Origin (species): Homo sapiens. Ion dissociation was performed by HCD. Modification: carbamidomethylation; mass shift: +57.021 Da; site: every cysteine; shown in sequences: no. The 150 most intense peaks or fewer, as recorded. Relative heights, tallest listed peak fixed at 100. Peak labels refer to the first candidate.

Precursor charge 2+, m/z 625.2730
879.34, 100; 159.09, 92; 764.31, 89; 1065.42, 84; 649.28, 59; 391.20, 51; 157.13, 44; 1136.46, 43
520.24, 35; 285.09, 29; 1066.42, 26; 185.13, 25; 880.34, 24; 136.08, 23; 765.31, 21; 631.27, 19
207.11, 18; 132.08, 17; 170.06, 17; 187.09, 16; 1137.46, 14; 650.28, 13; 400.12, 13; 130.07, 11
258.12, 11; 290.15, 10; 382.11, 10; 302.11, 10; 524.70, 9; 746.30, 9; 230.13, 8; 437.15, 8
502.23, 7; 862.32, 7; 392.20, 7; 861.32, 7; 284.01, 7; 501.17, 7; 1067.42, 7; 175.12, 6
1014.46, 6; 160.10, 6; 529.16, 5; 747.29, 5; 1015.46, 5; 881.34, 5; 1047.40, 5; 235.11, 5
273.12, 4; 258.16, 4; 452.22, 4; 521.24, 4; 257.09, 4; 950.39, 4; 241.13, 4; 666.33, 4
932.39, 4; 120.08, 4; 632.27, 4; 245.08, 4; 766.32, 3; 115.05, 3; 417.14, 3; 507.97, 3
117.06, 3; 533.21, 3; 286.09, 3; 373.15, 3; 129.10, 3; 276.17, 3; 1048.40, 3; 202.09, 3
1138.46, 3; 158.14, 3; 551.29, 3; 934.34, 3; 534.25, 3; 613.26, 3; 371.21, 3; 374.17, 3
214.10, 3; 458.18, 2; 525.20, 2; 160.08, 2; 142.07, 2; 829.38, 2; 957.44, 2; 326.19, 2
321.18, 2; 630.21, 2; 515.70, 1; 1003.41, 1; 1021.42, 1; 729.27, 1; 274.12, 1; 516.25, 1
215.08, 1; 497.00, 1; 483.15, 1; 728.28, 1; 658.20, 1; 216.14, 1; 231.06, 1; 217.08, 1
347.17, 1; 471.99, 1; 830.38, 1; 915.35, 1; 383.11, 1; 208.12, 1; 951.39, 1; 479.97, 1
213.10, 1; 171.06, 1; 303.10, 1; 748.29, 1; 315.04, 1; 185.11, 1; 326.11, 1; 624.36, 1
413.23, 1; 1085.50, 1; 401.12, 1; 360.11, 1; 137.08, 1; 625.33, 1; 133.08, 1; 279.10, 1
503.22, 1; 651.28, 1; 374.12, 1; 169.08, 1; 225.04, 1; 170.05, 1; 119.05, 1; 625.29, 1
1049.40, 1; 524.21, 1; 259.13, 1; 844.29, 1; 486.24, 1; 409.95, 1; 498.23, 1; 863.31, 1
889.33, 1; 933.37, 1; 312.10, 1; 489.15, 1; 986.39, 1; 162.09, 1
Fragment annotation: 879.34 y7; 159.09 W immonium; 764.31 y6; 1065.42 y8; 649.28 y5; 391.20 y3; 157.13 a2; 1136.46 y9; 520.24 y4; 1066.42 y8 isotope; 185.13 b2; 880.34 y7 isotope; 765.31 y6 isotope; 631.27 y5-18; 1137.46 y9 isotope; 650.28 y5 isotope; 258.12 int. AW; 290.15 y2; 302.11 int. WD; 524.70 y8-17^2; 746.30 y6-18; 230.13 int. AW-28; 502.23 y4-18; 862.32 y7-17; 392.20 y3 isotope; 861.32 y7-18; 1067.42 y8 2nd isotope; 160.10 W immonium isotope; 747.29 y6-17; 881.34 y7 2nd isotope; 1047.40 y8-18; 273.12 y2-17; 258.16 int. TR; 521.24 y4 isotope; 632.27 y5-18 isotope; 245.08 int. DE; 766.32 y6 2nd isotope; 417.14 int. WDD; 533.21 y8^2; 373.15 int. AWD; 1138.46 y9 2nd isotope; 158.14 a2 isotope; 371.21 b3; 374.17 y3-17; 525.20 y8-17^2 isotope; 274.12 int. WD-28; 516.25 int. EETR; 231.06 int. DD; 217.08 int. DE-28; 748.29 y6-17 isotope; 360.11 int. DDE; 651.28 y5 2nd isotope; 374.12 int. DEE; 524.21 y8-18^2; 259.13 int. AW isotope; 486.24 b4; 863.31 y7-17 isotope; 489.15 int. DDEE
Best candidate: IAWDDEETRD
Probability correct: 99%
Close rivals: none
Modifications: none
Formula: C52H76N14O22
Theoretical neutral mass: 1248.5259 Da
Error: +4.5 ppm
Share of listed intensity explained: 73%
Neutral mass: 1248.531 Da
Order not shown by the fragments: R9-D10